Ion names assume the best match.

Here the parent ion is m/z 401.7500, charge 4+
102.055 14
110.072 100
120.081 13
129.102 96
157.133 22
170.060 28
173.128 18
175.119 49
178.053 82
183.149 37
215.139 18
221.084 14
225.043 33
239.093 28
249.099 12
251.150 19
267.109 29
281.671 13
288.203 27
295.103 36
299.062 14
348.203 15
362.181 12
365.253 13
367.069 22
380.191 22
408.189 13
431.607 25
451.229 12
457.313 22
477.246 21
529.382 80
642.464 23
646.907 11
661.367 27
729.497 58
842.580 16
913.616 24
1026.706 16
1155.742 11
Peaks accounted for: 175.12 -> y1; 288.20 -> y2; 529.38 -> y4; 642.46 -> y5; 729.50 -> y6; 365.25 -> y6++; 842.58 -> y7; 913.62 -> y8; 457.31 -> y8++; 1026.71 -> y9; 1155.74 -> y10; 646.91 -> y11++; 431.61 -> y11+++; 249.10 -> internal HE-H2O; 251.15 -> internal LH; 267.11 -> internal HE; 348.20 -> internal PLH; 362.18 -> internal LHE-H2O; 380.19 -> internal LHE; 451.23 -> internal HEIA; 477.25 -> internal PLHE; 661.37 -> internal PLHEIA; 102.06 -> E immonium; 110.07 -> H immonium
Proposed peptides:
1) TPLHEIALSIKLLR 90%
PTMs: none
Formula: C74H130N20O19
Calculated monoisotopic mass: 1602.9821 Da
Mass error: -7.0 ppm
Explained intensity: 57%
From protein: ATP-dependent RNA helicase A (DHX9, Q08211)
Protein positions: 796-809
Measured neutral mass: 1602.971 Da
Residues the ladder does not order: T1-L3, K11-L12

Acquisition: Sample from Homo sapiens. Sample details: material: peripheral blood mononuclear cells; treatment: untreated control; extract: nuclear proteins; method: Q Exactive LC-MS/MS. Digestion: trypsin. Fragmentation: HCD.